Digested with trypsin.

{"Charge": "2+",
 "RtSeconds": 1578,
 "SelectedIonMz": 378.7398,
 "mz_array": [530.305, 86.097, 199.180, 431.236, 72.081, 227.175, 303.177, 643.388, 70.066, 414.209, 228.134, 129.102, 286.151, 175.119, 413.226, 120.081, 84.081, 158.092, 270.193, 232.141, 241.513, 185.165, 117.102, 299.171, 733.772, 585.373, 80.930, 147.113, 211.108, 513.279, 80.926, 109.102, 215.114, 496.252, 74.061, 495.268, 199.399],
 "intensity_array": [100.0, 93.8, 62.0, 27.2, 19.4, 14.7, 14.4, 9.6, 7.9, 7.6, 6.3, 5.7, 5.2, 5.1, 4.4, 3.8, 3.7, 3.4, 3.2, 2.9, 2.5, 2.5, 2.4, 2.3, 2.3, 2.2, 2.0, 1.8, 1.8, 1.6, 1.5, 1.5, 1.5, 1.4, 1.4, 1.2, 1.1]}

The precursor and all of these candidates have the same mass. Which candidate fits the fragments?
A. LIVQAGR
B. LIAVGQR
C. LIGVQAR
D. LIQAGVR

Answer: A

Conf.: 99%
Peak annotations:
72.081 → imm. V
86.097 → imm. L/I
158.092 → y1-NH3
175.119 → y1
199.180 → a2
215.114 → y2-NH3
227.175 → b2
228.134 → VQ internal
232.141 → y2
286.151 → y3-NH3
299.171 → VQA internal
303.177 → y3
413.226 → y4-H2O
414.209 → y4-NH3
431.236 → y4
513.279 → y5-NH3
530.305 → y5
643.388 → y6